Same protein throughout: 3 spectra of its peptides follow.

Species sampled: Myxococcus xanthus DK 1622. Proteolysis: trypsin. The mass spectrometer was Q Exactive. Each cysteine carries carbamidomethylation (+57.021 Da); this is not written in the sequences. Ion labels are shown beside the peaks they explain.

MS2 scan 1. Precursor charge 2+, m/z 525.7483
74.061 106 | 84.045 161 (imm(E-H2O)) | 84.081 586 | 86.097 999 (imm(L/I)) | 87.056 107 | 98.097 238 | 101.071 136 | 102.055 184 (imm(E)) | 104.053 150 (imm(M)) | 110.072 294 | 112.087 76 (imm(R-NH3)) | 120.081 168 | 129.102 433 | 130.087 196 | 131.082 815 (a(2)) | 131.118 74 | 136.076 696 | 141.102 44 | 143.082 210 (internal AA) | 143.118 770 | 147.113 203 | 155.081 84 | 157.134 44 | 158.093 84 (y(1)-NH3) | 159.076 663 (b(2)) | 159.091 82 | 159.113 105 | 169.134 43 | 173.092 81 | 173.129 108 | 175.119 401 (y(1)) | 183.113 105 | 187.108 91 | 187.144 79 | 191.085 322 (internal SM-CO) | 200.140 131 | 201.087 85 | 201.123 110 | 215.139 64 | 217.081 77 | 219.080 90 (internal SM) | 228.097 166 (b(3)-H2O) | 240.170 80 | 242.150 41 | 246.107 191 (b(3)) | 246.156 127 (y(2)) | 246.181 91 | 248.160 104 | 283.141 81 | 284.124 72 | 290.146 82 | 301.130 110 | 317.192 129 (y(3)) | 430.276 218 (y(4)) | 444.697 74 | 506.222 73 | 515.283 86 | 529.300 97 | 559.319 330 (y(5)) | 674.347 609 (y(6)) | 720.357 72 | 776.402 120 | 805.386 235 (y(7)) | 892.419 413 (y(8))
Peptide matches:
  SASMDELAAR - 99%

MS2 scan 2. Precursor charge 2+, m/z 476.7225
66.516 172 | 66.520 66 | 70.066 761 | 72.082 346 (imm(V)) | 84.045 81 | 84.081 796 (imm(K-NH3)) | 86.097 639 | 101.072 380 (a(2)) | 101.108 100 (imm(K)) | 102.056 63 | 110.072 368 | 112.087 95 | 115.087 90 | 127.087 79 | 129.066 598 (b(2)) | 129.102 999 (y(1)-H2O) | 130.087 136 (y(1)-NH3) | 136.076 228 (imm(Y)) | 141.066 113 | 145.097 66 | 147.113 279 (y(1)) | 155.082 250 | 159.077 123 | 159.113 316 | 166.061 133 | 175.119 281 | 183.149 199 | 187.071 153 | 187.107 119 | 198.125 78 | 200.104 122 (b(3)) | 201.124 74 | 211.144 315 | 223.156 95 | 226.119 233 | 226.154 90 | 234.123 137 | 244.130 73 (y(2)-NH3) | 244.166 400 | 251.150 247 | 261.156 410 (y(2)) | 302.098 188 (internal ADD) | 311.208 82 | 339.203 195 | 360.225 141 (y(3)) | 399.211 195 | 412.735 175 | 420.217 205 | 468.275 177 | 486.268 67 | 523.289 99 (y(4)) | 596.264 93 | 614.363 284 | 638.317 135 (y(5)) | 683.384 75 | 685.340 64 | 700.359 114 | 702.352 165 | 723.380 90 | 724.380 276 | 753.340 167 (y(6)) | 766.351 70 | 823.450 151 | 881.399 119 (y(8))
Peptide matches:
  AGADDYVNK - 99%

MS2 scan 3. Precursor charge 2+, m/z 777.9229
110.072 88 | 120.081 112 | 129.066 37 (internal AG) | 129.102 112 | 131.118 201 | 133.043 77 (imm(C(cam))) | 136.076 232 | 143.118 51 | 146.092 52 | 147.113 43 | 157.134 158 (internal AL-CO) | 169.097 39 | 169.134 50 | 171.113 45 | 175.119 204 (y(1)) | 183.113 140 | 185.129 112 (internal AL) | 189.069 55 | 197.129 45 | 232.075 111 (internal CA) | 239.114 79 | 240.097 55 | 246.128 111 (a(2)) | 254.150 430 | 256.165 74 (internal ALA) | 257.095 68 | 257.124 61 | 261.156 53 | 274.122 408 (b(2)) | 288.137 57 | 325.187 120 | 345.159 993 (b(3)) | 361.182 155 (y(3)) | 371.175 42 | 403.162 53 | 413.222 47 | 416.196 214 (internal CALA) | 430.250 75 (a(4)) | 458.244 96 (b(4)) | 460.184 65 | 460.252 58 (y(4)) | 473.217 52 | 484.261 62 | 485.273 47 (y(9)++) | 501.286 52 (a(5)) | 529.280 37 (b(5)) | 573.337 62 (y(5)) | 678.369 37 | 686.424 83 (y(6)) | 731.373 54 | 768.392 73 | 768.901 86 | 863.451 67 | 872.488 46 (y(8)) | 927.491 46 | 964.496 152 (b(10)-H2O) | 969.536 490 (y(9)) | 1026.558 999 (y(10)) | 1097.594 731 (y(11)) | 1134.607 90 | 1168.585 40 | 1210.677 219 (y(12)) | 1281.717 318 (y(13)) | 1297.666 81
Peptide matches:
  LCALAGPGEILVGER - 99%

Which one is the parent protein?
Response regulator/adenylate cyclase (MXAN_7396, Q1CVS0).

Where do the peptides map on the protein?
AGADDYVNK (246-254), SASMDELAAR (255-264), LCALAGPGEILVGER (450-464).

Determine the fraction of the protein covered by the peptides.
covered=34; length=497 residues; coverage=7%